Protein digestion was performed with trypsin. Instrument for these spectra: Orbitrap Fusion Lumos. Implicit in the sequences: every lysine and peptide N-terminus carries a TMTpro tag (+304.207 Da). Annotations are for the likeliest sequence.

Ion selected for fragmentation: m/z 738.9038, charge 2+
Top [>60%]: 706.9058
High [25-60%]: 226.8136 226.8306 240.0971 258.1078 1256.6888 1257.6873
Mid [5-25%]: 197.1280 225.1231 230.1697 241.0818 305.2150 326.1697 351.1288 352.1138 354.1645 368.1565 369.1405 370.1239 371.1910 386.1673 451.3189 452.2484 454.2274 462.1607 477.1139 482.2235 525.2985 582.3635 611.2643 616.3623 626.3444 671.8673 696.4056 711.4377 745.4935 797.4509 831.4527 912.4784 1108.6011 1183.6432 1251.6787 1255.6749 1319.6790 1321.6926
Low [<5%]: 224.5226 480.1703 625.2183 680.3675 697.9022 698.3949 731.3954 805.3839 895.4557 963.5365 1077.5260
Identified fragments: 305.2150 is whole tag | 451.3189 is y(1) | 452.2484 is b(1) | 582.3635 is y(2) | 616.3623 is b(3)-CH4SO | 680.3675 is b(3) | 696.4056 is y(3) | 706.9058 is p-CH4SO(2+) | 797.4509 is y(4) | 831.4527 is b(5)-CH4SO | 895.4557 is b(5) | 912.4784 is y(5)
Proposed sequence: M[Oxidation]LDTNMK
Estimated confidence: probable
Mods: oxidation on M1
Mass error: -2.9 ppm